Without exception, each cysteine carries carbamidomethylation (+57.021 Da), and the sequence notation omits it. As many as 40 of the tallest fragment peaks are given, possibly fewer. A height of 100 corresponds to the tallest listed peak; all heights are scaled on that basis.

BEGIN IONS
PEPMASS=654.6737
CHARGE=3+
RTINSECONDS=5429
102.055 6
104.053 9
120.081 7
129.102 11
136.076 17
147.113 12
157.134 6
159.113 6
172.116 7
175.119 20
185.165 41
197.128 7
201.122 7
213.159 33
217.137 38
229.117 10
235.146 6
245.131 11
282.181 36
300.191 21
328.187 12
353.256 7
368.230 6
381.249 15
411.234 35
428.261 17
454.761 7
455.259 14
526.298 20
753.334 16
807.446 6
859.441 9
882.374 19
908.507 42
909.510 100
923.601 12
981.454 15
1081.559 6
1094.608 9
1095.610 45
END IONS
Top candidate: MIYVDADACPVKPEILK (confidence 90%)
PTMs: only the fixed ones; Molecular formula: C88H144N20O26S2; Error: -0.5 ppm; Matched intensity: 19%; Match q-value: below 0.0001
Ions assigned: Imm-E (102.055), Imm-M (104.053), y1-H2O (129.102), Imm-Y (136.076), y1 (147.113), a2 (217.137), b2 (245.131), y5++ (300.191), y15++ (859.441)

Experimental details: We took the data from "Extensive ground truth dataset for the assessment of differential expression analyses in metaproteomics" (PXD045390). Digestion of the proteins employed trypsin. Instrument used: Orbitrap Exploris 480. Fragmentation used: HCD.